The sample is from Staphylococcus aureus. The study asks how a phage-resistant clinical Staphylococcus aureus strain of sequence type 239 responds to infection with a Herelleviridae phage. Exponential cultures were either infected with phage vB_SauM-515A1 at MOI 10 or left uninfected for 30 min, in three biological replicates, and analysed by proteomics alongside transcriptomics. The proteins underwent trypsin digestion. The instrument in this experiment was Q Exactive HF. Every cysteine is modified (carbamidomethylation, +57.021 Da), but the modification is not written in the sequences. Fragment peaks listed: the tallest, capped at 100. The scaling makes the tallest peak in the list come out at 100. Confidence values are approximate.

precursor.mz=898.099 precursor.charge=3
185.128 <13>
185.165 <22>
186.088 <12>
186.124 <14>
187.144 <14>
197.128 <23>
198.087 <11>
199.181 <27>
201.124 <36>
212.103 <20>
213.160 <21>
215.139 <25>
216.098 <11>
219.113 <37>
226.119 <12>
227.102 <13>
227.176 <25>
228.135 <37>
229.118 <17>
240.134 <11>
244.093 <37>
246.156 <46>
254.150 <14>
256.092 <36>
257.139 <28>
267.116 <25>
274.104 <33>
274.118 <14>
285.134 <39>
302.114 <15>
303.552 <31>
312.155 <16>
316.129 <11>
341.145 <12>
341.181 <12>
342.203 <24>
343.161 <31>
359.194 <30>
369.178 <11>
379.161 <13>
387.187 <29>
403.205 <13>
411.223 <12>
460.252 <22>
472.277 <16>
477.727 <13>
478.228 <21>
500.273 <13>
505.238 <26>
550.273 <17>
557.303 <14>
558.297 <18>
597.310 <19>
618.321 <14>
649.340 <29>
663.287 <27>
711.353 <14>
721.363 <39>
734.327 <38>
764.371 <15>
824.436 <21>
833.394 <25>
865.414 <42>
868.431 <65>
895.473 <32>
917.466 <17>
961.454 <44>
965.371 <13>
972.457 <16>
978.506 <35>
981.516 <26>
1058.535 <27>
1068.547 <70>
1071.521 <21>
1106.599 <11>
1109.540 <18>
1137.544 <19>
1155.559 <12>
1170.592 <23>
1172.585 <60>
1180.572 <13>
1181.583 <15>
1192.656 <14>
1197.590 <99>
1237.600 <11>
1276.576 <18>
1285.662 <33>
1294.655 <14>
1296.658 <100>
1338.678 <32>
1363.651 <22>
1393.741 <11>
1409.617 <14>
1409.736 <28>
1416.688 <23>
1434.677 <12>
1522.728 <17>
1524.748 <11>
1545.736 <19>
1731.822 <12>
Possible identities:
1. HFAGSYAVQWEMINYALNHGIDR 0.99
Chemical formula: C122H174N34O34S
Intensity explained: 23%
Bond coverage: 15 of 22
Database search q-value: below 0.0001
Order taken from the database: H1-F2, A3-Y6, G20-R23
Peak identities: 460.252: y4, 597.310: y5, 711.353: y6, 824.436: y7, 895.473: y8, 1058.535: y9, 1172.585: y10, 1285.662: y11, 1545.736: y13, 1731.822: y14, 285.134: b2, 663.287: b6, 734.327: b7, 833.394: b8, 961.454: b9, 1276.576: b11, 1155.559: y10-NH3, 764.371: y13-H2O++, 257.139: a2, 198.087: internal AGS-H2O, 216.098: internal AGS, 379.161: internal AGSY